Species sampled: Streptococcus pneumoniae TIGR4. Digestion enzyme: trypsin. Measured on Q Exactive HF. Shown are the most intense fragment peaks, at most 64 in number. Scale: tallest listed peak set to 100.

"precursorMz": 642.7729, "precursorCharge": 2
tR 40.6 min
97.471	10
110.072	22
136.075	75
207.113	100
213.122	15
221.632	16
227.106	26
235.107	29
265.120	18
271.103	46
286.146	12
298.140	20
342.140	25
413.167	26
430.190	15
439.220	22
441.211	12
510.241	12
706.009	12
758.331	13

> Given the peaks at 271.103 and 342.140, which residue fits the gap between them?
The two peaks differ by 71.037; this matches alanine (A), residue mass 71.037.

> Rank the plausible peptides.
AYEYSTEVAHD
Assignment confidence: 0.99
Other contenders: n/a

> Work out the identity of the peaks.
271.103: y2
342.140: y3
441.211: y4
758.331: y7
235.107: b2
207.113: a2
110.072: imm H
136.075: imm Y

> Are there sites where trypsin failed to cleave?
The peptide contains none.

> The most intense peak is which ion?
The peak at m/z 207.113 is the ion a2, which here means the first 2 residues (AY), charge 1+, minus CO.

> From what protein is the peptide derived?
PhoH-like protein (SP_0948, A0A0H2UPM9), residues 312 to 322.